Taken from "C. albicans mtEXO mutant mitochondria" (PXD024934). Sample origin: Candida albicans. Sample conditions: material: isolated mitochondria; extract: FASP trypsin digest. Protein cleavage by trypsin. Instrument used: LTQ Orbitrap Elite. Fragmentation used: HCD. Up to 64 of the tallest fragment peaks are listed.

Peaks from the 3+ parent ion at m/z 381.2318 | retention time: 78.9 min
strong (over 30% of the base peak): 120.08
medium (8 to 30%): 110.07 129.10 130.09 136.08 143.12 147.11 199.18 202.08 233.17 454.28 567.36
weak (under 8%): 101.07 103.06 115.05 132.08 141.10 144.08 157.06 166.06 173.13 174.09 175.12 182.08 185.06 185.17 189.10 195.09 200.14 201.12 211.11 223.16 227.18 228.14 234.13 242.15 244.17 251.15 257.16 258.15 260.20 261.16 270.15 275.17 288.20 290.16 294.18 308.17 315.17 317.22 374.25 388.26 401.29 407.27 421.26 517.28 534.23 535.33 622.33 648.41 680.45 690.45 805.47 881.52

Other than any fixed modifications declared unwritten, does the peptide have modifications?
No modifications to list.

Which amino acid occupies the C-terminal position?
K, that is, lysine.

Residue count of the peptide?
Number of residues: 10.

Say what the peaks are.
147.11 → y1
260.20 → y2
317.22 → y3
454.28 → y4
567.36 → y5
680.45 → y6
881.52 → y8
261.16 → b2
129.10 → y1-18
130.09 → y1-17
233.17 → a2
173.13 → internal-IS-28
174.09 → internal-SN-28
195.09 → internal-HG
199.18 → internal-IL-28
200.14 → internal-NI-28
201.12 → internal-IS
202.08 → internal-SN
223.16 → internal-LH-28
227.18 → internal-IL
228.14 → internal-NI
251.15 → internal-LH
308.17 → internal-LHG
315.17 → internal-ISN
421.26 → internal-ILHG
110.07 → H immonium
120.08 → F immonium

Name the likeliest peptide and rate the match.
FISNILHGIK
Match confidence: confident
Could also be: none

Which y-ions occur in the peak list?
y1, y2, y3, y4, y5, y6 and y8.

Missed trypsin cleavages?
Missed sites: 0.

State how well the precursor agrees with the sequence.
The deviation from the calculated m/z of 381.2291 is +7.0 ppm.